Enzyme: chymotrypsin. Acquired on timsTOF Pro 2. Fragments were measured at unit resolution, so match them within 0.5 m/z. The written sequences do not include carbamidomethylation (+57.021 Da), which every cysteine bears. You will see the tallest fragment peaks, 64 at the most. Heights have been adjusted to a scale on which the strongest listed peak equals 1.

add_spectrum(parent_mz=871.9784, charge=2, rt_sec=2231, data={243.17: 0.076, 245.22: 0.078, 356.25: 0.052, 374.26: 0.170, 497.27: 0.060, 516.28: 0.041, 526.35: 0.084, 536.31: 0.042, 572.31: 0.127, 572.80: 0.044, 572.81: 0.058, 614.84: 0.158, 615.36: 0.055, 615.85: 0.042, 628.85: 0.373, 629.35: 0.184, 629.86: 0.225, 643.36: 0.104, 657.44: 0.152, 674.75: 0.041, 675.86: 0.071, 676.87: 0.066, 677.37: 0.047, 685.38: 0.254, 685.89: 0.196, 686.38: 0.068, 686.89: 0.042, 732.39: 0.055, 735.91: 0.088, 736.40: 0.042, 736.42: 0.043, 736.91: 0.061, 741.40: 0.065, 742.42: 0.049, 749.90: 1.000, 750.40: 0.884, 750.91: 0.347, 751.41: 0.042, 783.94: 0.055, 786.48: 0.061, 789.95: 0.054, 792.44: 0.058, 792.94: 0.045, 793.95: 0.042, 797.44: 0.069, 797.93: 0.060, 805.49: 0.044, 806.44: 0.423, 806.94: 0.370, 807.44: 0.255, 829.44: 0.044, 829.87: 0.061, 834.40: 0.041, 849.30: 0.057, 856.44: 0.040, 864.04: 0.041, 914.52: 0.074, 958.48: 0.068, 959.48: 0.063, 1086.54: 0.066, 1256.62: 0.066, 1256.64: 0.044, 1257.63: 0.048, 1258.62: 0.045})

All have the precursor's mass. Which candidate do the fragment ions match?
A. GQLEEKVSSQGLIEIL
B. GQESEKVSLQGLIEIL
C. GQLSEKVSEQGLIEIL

C: GQLSEKVSEQGLIEIL.

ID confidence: 0.99
Assignments: y2 (245.22); y3-H2O (356.25); y3 (374.26); b5-H2O (497.27); b11 2+ (572.31); y11 2+ (614.84); a6 (615.36); b12 2+ (628.85); b6 (643.36); y6 (657.44); b13 2+ (685.38); b7 (742.42); b14 2+ (749.90); b15 2+ (806.44); b8 (829.44); y8 (914.52); b9 (958.48); b10 (1086.54); b12 (1256.62)